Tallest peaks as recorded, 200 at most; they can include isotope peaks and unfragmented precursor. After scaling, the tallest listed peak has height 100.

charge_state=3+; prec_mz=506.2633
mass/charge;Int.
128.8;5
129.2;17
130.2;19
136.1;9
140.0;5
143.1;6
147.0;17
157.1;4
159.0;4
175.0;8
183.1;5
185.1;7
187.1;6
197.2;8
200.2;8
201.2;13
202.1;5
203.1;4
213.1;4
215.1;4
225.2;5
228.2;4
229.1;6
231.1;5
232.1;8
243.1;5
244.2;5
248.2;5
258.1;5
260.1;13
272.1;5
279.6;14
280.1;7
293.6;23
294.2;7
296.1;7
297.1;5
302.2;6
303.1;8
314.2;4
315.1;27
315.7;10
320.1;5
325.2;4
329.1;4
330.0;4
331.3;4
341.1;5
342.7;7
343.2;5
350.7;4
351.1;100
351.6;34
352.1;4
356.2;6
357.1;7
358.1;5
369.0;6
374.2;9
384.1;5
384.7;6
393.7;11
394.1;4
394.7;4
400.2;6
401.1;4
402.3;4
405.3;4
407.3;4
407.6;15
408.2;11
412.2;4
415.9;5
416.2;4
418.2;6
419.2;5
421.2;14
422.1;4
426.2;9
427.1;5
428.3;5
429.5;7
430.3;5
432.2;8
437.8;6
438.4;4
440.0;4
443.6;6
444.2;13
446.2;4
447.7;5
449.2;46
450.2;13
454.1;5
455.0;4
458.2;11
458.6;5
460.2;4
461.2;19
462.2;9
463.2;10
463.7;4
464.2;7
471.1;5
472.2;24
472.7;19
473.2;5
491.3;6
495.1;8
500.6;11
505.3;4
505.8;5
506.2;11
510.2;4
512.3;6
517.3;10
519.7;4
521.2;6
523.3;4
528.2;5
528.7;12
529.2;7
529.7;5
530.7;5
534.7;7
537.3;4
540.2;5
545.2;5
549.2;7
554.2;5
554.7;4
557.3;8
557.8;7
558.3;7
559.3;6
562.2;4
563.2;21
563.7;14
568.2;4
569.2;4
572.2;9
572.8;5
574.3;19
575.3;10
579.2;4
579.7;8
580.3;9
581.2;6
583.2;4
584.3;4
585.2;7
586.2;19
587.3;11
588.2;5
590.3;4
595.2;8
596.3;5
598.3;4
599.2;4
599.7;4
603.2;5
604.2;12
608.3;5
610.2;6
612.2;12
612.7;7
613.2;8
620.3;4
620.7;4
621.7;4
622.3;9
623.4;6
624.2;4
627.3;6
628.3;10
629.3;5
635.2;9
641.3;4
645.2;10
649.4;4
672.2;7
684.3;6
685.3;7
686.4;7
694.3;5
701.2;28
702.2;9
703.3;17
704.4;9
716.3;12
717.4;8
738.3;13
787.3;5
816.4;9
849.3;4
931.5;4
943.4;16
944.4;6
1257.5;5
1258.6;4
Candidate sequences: {"RYEHDLEISNIK": "99%"}
Molecular formula: C66H105N19O22; Precursor mass error: -0.1 ppm; Matched intensity: 32%; Cleavages seen: 10 of 11; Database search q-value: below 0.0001; Protein: Heat shock protein DnaJ-like (Tery_5067, Q10UV3); Position in protein: 720-731; Taxon: Trichodesmium erythraeum; Precursor neutral mass: 1515.768 Da
Assigned peaks: 147.0 (y1+), 260.1 (y2+), 374.2 (y3+), 461.2 (y4+), 574.3 (y5+), 703.3 (y6+), 816.4 (y7+), 931.5 (y8+), 320.1 (b2+), 449.2 (b3+), 586.2 (b4+), 293.6 (b4++), 701.2 (b5+), 351.1 (b5++), 407.6 (b6++), 943.4 (b7+), 472.2 (b7++), 528.7 (b8++), 572.2 (b9++), 1257.5 (b10+), 444.2 (y4-NH3+), 557.3 (y5-NH3+), 463.2 (b7-H2O++), 563.2 (b9-H2O++), 421.2 (a3+), 136.1 (imm. Y), 450.2 (b3+ iso1), 702.2 (b5+ iso1), 704.4 (y6+ iso1), 944.4 (b7+ iso1), 1258.6 (b10+ iso1)

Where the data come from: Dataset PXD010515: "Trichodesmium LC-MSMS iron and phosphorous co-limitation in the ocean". Sampled organism(s): Trichodesmium erythraeum IMS101. Experimental condition: strain: IMS101. Protein cleavage by trypsin. The measurements were made on Orbitrap Fusion. Fragment m/z values are accurate only to about 0.5.